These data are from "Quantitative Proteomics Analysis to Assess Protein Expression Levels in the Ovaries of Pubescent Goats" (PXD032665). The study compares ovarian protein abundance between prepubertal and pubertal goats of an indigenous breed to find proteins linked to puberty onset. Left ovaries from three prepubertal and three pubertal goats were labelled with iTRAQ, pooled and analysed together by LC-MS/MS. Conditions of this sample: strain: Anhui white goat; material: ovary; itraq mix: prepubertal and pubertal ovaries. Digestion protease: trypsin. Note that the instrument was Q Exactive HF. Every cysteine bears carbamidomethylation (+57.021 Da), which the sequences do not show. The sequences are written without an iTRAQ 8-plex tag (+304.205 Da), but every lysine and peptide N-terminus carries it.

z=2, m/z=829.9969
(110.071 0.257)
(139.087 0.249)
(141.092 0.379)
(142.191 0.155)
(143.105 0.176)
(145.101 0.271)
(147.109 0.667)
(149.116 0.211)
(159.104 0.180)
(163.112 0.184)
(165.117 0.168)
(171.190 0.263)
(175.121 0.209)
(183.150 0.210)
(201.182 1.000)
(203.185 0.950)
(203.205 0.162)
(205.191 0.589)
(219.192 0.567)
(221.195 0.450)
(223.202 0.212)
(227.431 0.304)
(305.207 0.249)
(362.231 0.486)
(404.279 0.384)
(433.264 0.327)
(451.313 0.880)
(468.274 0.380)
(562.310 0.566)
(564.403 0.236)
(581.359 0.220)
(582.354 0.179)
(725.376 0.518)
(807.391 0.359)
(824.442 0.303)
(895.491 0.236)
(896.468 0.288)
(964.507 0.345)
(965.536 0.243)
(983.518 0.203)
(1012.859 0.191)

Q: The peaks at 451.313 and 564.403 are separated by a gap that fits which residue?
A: The interval measures 113.090 and matches leucine or isoleucine (L/I), residue mass 113.084.

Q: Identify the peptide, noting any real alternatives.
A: GAEYVASILK
Conf.: 0.99
Could also be: none found

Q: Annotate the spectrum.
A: b1 (362.231), b2 (433.264), y1 (451.313), b3 (562.310), y2 (564.403), b4 (725.376), b5 (824.442), b6 (895.491), b7-18 (964.507)

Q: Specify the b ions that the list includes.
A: b1, b2, b3, b4, b5 and b6.

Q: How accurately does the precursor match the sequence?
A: We calculate m/z 830.0005, so the error is -4.3 ppm.